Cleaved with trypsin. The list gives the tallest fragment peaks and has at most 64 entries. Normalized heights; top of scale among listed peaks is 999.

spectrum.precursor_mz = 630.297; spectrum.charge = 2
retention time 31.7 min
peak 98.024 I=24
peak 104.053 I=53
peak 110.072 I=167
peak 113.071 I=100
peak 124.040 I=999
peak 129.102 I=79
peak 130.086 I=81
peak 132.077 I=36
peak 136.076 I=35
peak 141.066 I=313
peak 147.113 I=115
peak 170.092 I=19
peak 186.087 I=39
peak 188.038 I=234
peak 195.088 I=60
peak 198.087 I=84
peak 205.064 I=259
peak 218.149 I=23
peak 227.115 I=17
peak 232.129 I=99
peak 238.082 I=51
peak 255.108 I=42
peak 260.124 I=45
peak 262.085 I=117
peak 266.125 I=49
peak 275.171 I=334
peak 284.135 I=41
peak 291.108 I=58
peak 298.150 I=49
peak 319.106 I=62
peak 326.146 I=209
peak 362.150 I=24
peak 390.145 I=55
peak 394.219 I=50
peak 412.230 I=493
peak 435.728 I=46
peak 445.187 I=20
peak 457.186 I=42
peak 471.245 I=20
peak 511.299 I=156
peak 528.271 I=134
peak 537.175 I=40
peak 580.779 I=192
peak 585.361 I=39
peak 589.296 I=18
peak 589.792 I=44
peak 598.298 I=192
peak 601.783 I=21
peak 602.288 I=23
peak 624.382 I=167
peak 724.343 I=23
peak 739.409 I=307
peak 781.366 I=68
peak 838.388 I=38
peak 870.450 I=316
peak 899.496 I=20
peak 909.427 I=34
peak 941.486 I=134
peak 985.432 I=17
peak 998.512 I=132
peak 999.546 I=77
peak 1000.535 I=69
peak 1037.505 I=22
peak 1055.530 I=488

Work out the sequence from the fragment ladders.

The precursor ion (m/z 630.297, charge 2+) has a neutral mass of 1258.579 Da.

y-ion ladder, read starting at the C-terminus, from H2O plus a proton (19.018):
y1 147.113: +128.095 = K
y2 218.149: +71.036 = A
y3 275.171: +57.022 = G
y4 412.230: +137.059 = H
y5 511.299: +99.069 = V
y6 624.382: +113.083 = L/I
y7 739.409: +115.027 = D
y8 870.450: +131.041 = M
y9 941.486: +71.036 = A
y10 998.512: +57.026 = G
y11 1055.530: +57.018 = G
Last y -> MH+ (whole peptide): 204.06 = tentatively G + M(+15.99), order unknown

The b series is read from the N-terminus and starts from a proton (1.007):
b2 205.064: +204.057 = tentatively G + M(+15.99), order unknown
b3 262.085: +57.021 = G
b4 319.106: +57.021 = G
b5 390.145: +71.039 = A
b(n) 985.432: +595.287 = an unresolved gap
How far from the last b ion to MH+ minus water? 256.14 = tentatively K + Q, order unknown

Together the steps give [gap 204.057]GGAMDLVHGAK, with each open stretch written as its mass. L is written for L/I.

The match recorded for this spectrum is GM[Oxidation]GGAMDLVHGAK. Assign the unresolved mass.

204.057: GM[Oxidation], 204.057 by calculation
Calculated mass 1258.580 Da; observed 1258.579 Da.

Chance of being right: 0.99
Fragment annotation:
y1: 147.113
y2: 218.149
y3: 275.171
y4: 412.230
y5: 511.299
y6: 624.382
y7: 739.409
y8: 870.450
y8++: 435.728
y9: 941.486
y9++: 471.245
y10: 998.512
y11: 1055.530
y11++: 528.271
y12++: 601.783
b2: 205.064
b3: 262.085
b4: 319.106
b5: 390.145
b10: 985.432
y1-H2O: 129.102
y1-NH3: 130.086
y4-H2O: 394.219
b2-CH4SO: 141.066
b3-CH4SO: 198.087
b4-CH4SO: 255.108
b5-CH4SO: 326.146
b6-CH4SO: 457.186
a5: 362.150
precursor-CH4SO++: 598.298
int. GGA: 186.087
int. HG: 195.088
int. HGA: 266.125
imm(M): 104.053
imm(H): 110.072
y12++ 13C: 602.288